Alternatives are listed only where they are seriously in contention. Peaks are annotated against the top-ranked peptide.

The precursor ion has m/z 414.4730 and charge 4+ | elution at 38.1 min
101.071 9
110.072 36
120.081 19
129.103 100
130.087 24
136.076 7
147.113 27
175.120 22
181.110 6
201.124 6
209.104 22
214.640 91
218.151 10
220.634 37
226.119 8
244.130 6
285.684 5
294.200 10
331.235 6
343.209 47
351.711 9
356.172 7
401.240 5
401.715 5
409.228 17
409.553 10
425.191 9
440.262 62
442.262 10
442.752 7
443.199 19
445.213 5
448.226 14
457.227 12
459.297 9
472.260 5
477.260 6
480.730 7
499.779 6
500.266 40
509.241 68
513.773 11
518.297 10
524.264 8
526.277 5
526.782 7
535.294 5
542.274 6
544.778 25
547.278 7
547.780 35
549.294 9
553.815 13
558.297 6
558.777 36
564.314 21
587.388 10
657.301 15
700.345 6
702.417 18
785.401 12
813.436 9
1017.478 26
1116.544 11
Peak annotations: 175.12 = y1; 343.21 = y3; 440.26 = y4; 220.63 = y4 2+; 445.21 = b7 2+; 480.73 = b8 2+; 1017.48 = b9; 509.24 = b9 2+; 1116.54 = b10; 558.78 = b10 2+; 457.23 = internal HRY; 110.07 = imm H; 136.08 = imm Y
Sequence: TTTHRYEAGVVPPAR (99%)
Modified residues: none | Molecular formula: C72H115N23O22 | Calculated mass: 1653.8587 Da | Precursor error: +2.5 ppm | Cleavages seen: 7 of 14 | Residues whose order the peaks leave open: T1-E7, P13-A14

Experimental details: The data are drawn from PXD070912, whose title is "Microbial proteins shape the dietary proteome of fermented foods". Digestion was done with trypsin. Peptides were fragmented with HCD and the spectra were recorded on Orbitrap Exploris 480.